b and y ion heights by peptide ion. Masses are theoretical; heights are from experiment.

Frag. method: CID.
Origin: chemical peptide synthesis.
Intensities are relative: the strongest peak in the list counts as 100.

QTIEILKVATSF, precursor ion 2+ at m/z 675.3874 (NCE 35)
<peaks>
230.114:9 b2
253.118:32 y2
343.198:9 b3
354.166:41 y3
383.229:6 y7++
425.203:15 y4
439.771:9 y8++
463.289:3 b8++
472.240:15 b4
498.808:3 b9++
504.292:3 y9++
524.271:26 y5
549.332:9 b10++
560.834:6 y10++
585.324:41 b5
592.848:91 b11++
611.358:9 y11++
652.366:100 y6
698.408:32 b6
765.451:94 y7
826.503:15 b7
878.535:38 y8
925.572:24 b8
996.609:74 b9
1007.577:44 y9
1097.656:26 b10
1120.661:26 y10
1184.688:6 b11
</peaks>

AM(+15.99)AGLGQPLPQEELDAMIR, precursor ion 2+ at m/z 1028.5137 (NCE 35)
<peaks>
419.243:3 y3
460.222:3 b5
490.281:6 y4
517.244:3 b6
552.771:4 y9++
601.298:2 y10++
605.308:4 y5
645.302:13 b7
706.366:2 y12++
718.392:4 y6
742.355:2 b8
770.395:3 y13++
798.906:2 y14++
847.434:5 y7
855.439:23 b9
883.959:6 y16++
919.477:17 y17++
952.492:2 b10
976.477:5 y8
992.995:3 y18++
1080.551:2 b11
1104.535:1 y9
1201.588:62 y10
1209.593:2 b12
1314.672:3 y11
1338.636:2 b13
1411.725:100 y12
1451.720:2 b14
1539.784:3 y13
1566.747:4 b15
1596.805:13 y14
1637.784:2 b16
1768.824:2 b17
1881.908:4 b18
</peaks>

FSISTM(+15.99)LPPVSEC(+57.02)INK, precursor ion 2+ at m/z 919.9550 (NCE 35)
<peaks>
522.263:1 y9++
534.270:3 y4
663.313:3 y5
683.307:3 b6
702.847:2 y12++
746.363:5 y13++
750.345:30 y6
796.391:11 b7
802.905:6 y14++
846.421:1 y15++
893.444:3 b8
946.466:4 y8
1043.519:100 y9
1089.565:15 b10
1156.603:12 y10
1176.597:2 b11
1303.638:6 y11
1305.640:3 b12
1404.686:3 y12
1491.718:2 y13
1578.754:2 b14
1692.797:2 b15
</peaks>

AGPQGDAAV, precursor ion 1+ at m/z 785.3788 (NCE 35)
<peaks>
226.119:4 b3
354.177:6 b4
411.199:2 b5
526.226:23 b6
597.263:39 b7
657.320:40 y7
668.300:100 b8
714.342:1 y8
</peaks>

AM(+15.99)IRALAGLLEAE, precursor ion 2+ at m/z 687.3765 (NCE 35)
<peaks>
219.098:9 y2
348.140:8 y3
457.268:13 b9++
461.224:26 y4
488.265:5 b4
513.810:28 b10++
521.798:16 y10++
559.302:5 b5
574.308:7 y5
578.331:100 b11++
613.850:67 b12++
631.330:19 y6
651.858:2 y12++
672.386:22 b6
702.367:11 y7
743.423:29 b7
800.445:8 b8
815.451:4 y8
886.488:4 y9
913.529:80 b9
1026.613:52 b10
1042.589:6 y10
1155.673:33 y11
1226.693:3 b12
</peaks>

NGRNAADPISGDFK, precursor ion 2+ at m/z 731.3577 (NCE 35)
<peaks>
294.181:11 y2
442.216:1 b4
466.230:2 y4
553.262:8 y5
584.290:5 b6
645.826:1 y12++
658.305:2 b13++
666.346:2 y6
674.336:3 y13++
699.317:100 b7
763.398:70 y7
878.425:3 y8
909.454:9 b9
949.463:2 y9
996.486:2 b10
1020.500:1 y10
1053.507:2 b11
1134.543:2 y11
1168.534:29 b12
1315.603:4 b13
</peaks>

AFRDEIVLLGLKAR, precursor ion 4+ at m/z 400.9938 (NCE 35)
<peaks>
175.119:6 y1
219.113:2 b2
245.624:3 b4++
246.156:1 y2
257.513:1 y7+++
272.682:4 y5++
290.536:16 y8+++
310.145:6 b5++
328.231:8 y9+++
329.224:9 y6++
366.687:14 b6++
371.245:1 y10+++
374.251:1 y3
375.214:1 b3
385.766:62 y7++
416.222:3 b7++
435.300:100 y8++
461.621:58 y12+++
472.764:1 b8++
487.335:1 y4
490.241:2 b4
491.842:13 y9++
510.644:41 y13+++
529.306:2 b9++
544.357:3 y5
556.364:3 y10++
619.283:14 b5
657.441:2 y6
732.367:8 b6
</peaks>

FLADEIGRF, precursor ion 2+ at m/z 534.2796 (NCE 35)
<peaks>
166.086:50 y1
261.160:6 b2
311.171:3 y5++
322.187:6 y2
332.197:32 b3
379.209:3 y3
404.203:38 y7++
447.224:12 b4
451.740:50 b8++
460.745:35 y8++
492.293:12 y4
576.266:12 b5
621.336:3 y5
689.350:6 b6
736.362:100 y6
746.372:6 b7
807.400:32 y7
902.473:91 b8
920.484:6 y8
</peaks>

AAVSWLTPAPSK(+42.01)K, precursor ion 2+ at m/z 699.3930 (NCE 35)
<peaks>
317.218:1 y2
329.182:2 b4
501.303:34 y4
515.261:9 b5
535.306:1 y9++
572.340:2 y5
578.822:7 y10++
628.345:36 b6
669.393:100 y6
729.393:30 b7
770.441:73 y7
826.446:1 b8
883.525:36 y8
897.483:23 b9
1069.604:9 y9
1081.568:1 b11
1156.636:7 y10
1251.673:12 b12
</peaks>

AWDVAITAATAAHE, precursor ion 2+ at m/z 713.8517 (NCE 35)
<peaks>
258.124:10 b2
285.119:20 y2
356.156:17 y3
373.151:27 b3
427.194:45 y4
472.219:18 b4
528.241:53 y5
543.256:40 b5
585.293:2 y12++
599.278:78 y6
640.325:45 b13++
656.340:74 b6
670.315:69 y7
678.333:4 y13++
757.388:36 b7
771.363:100 y8
828.425:41 b8
884.447:72 y9
899.462:38 b9
955.484:64 y10
1000.510:40 b10
1054.553:24 y11
1071.547:9 b11
1142.584:19 b12
1169.580:20 y12
1279.643:7 b13
</peaks>

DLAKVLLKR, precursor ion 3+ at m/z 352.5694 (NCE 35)
<peaks>
175.119:2 y1
229.118:8 b2
303.214:3 y2
314.729:30 y5++
378.776:5 y6++
414.295:100 y7++
416.298:4 y3
470.837:2 y8++
529.382:2 y4
628.450:3 y5
640.403:1 b6
</peaks>

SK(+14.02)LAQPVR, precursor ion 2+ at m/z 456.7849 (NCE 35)
<peaks>
175.119:14 y1
230.150:20 b2
285.672:1 y5++
320.195:2 b6++
343.234:18 b3
371.240:26 y3
413.269:12 y7++
414.271:15 b4
499.299:17 y4
542.330:20 b5
570.336:70 y5
683.420:100 y6
738.451:15 b7
</peaks>

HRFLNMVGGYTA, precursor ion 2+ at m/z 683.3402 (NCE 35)
<peaks>
294.167:5 b2
354.166:2 y3
400.205:4 b6++
441.236:3 b3
449.739:18 b7++
468.209:5 y5
478.250:7 b8++
506.761:24 b9++
554.320:17 b4
567.277:8 y6
588.293:56 b10++
614.811:2 y11++
638.816:100 b11++
668.363:8 b5
698.318:2 y7
799.403:15 b6
812.361:5 y8
898.472:55 b7
955.493:10 b8
1012.515:14 b9
1072.513:4 y10
1175.578:13 b10
1228.614:3 y11
</peaks>

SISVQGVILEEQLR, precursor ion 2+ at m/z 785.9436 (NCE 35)
<peaks>
288.203:9 y2
387.224:4 b4
416.262:18 y3
450.761:1 y7++
500.295:1 y8++
515.282:8 b5
545.304:47 y4
572.304:3 b6
592.835:9 y10++
671.372:14 b7
674.347:64 y5
685.886:19 y12++
742.428:3 y13++
897.540:8 b9
900.515:100 y7
999.583:17 y8
1026.583:9 b10
1056.605:74 y9
1155.626:5 b11
1184.663:45 y10
1283.684:11 b12
1370.764:10 y12
1396.768:7 b13
</peaks>